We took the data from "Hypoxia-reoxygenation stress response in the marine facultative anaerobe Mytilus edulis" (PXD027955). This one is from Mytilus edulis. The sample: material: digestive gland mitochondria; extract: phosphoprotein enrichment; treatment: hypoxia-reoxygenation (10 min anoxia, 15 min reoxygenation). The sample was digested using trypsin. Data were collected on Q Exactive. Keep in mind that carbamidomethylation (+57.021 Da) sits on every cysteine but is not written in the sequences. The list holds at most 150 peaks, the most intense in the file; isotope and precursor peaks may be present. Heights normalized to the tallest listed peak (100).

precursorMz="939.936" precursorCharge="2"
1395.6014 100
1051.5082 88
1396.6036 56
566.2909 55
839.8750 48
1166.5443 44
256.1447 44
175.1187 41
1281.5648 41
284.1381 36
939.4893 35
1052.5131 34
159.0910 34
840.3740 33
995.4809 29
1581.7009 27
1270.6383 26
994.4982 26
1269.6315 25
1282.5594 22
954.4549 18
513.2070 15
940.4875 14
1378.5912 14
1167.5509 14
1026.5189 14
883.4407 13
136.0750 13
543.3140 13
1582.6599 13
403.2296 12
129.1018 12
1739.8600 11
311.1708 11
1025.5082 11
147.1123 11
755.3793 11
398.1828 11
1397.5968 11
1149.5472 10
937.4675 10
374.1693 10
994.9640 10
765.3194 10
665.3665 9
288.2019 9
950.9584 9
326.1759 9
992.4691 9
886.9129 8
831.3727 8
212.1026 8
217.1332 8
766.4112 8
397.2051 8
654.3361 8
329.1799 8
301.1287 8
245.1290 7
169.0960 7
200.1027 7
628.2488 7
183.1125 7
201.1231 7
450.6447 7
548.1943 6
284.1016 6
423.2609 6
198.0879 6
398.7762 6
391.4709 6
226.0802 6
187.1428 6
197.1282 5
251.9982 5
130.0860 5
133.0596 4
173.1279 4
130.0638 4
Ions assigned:
mz,ion
175.1187,y1
403.2296,y3
566.2909,y4
665.3665,y5
766.4112,y6
937.4675,y8
994.4982,y9
1051.5082,y10
1166.5443,y11
1281.5648,y12
1395.6014,y13
1581.7009,y14
839.8750,y15++
201.1231,b2
1378.5912,y13-NH3
831.3727,y15-NH3++
183.1125,b2-H2O
173.1279,a2
256.1447,int(PW-CO)
284.1381,int(PW)
301.1287,int(WN)
398.1828,int(PWN)
513.2070,int(PWND)
136.0750,immonium Y
159.0910,immonium W
840.3740,y15++ iso1
1052.5131,y10 iso1
1167.5509,y11 iso1
1282.5594,y12 iso1
1396.6036,y13 iso1
1397.5968,y13 iso2
Shortlist:
#1 VTPWNDDGGGNTVYLDR (high, 99%)
Molecular formula: C81H119N23O29; Monoisotopic mass: 1877.8544 Da; Explained intensity: 64%; Bonds covered: 13 of 16; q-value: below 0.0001; Protein: Uncharacterized protein (MEDL_11697, A0A8S3QJH0); Location: 16-32; Organism: Mytilus edulis; Precursor neutral mass: 1877.857 Da